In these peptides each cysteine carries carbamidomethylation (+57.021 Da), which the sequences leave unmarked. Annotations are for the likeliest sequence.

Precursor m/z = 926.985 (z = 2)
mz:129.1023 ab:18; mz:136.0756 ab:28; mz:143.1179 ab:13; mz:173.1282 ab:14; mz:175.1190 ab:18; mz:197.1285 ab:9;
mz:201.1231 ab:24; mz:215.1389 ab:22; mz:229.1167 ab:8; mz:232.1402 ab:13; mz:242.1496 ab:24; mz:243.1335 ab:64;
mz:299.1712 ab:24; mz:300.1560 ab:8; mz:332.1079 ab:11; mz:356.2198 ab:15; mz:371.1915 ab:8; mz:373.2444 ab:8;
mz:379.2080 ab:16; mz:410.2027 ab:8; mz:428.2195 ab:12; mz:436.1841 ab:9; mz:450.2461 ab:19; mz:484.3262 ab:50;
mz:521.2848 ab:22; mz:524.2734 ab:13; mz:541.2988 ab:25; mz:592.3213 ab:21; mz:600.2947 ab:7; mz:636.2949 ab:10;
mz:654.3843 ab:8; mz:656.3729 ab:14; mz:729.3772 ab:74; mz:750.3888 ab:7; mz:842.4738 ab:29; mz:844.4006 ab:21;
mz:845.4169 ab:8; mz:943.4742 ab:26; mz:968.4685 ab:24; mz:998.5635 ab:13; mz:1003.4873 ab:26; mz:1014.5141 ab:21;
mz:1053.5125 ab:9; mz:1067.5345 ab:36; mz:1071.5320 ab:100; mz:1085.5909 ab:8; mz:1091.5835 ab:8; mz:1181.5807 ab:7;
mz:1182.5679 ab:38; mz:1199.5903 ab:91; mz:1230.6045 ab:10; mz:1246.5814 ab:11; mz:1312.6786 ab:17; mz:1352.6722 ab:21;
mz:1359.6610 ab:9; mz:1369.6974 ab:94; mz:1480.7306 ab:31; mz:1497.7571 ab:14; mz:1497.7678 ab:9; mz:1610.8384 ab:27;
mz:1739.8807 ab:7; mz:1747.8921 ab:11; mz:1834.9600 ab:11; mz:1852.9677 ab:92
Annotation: y1 at 175.12, a2 at 215.14, y2 at 232.14, LQ internal at 242.15, b2 at 243.13, LQG internal at 299.17, b3 at 356.22, ELQ internal at 371.19, y3 at 379.21, y4 at 450.25, y5 at 521.28, b5-NH3 at 524.27, b5 at 541.30, y6 at 592.32, y12^2 at 600.29, b6 at 654.38, y7 at 729.38, y8 at 844.40, y9 at 943.47, y10 at 1014.51, y11-H2O at 1053.51, y11 at 1071.53, y12-H2O at 1181.58, y12-NH3 at 1182.57, y12 at 1199.59, y13 at 1312.68, y14-NH3 at 1352.67, y14 at 1369.70, y15-NH3 at 1480.73, y15 at 1497.76, y16 at 1610.84, y17 at 1739.88, p at 1852.97
Assignment: LELQGIQGAVDHAAAFGR, probability 99%
PTMs: none
Formula: C81H129N25O25
Share of listed intensity explained: 69%
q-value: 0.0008
From protein: Glyoxalase domain-containing protein 4 (Glod4, Q9CPV4)
Protein positions: 184-201
Species: Mus musculus
Measured neutral mass: 1851.955 Da
Order taken from the database: none

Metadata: The sample was sourced from Mus musculus. Sample details: strain: NOD; material: pancreatic islets. For digestion, trypsin was used. Instrument | timsTOF. The peak lists were processed by MaxQuant, which moves fragments of known charge to their 1+ m/z.